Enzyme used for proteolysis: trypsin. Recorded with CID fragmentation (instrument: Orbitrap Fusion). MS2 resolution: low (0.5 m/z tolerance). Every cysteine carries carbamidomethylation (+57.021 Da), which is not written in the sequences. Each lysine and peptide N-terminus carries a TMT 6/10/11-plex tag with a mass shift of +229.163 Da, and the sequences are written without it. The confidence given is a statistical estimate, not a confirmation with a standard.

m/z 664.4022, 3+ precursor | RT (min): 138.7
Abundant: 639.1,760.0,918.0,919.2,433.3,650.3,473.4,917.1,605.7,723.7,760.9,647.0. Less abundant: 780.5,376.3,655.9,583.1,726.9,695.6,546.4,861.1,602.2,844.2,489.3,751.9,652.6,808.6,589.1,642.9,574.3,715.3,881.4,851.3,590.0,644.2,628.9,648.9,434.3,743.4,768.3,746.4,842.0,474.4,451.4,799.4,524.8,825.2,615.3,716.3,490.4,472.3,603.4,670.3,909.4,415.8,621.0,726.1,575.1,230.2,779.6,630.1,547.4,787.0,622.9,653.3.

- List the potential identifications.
  LEGWEVFAKPK
ID confidence: near certain
Next best: none

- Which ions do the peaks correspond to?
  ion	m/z
y1	376.3
y2	473.4
y4++	451.4
y5++	524.8
y7++	639.1
y10++	825.2
b4	715.3
b9++	760.0
b10++	808.6
b2 or b6++	472.3
y2 isotope	474.4

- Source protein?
  NADH dehydrogenase [ubiquinone] 1 alpha subcomplex subunit 11 (NDUFA11, Q86Y39), residues 130 to 140.